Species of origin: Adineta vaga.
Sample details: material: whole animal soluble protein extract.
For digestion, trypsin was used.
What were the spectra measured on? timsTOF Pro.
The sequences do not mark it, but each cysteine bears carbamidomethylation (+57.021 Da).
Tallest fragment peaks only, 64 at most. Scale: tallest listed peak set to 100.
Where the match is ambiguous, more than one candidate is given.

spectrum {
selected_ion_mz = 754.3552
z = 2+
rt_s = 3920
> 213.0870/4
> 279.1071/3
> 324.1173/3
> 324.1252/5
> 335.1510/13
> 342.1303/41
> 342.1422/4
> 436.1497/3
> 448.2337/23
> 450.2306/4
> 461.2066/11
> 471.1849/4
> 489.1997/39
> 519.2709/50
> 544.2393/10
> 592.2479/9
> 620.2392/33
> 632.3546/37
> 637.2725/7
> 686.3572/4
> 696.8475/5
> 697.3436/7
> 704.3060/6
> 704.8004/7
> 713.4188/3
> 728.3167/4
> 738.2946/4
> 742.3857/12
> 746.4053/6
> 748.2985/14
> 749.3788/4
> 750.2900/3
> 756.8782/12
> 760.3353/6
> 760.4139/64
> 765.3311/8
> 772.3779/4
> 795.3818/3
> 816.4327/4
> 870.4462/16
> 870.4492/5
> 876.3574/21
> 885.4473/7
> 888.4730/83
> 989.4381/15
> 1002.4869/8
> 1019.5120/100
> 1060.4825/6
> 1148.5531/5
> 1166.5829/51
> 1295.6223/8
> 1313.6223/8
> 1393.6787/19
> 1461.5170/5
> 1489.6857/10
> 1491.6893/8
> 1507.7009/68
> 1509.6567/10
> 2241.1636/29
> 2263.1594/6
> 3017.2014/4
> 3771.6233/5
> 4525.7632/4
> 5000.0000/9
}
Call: DPEFMQQLAICR [99%]
PTMs: only the fixed ones | Formula: C64H102N18O20S2 | Explained intensity: 72% | Bond coverage: 10 of 11 | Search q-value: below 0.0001
Matched peaks:
335.1510 y2
448.2337 y3
519.2709 y4
632.3546 y5
760.4139 y6
888.4730 y7
1019.5120 y8
1166.5829 y9
1295.6223 y10
696.8475 y11^2
213.0870 b2
342.1303 b3
489.1997 b4
620.2392 b5
748.2985 b6
876.3574 b7
989.4381 b8
1060.4825 b9
1002.4869 y8-17
324.1173 b3-18
471.1849 b4-18
461.2066 a4
592.2479 a5
1507.7009 precursor
697.3436 y11^2 iso1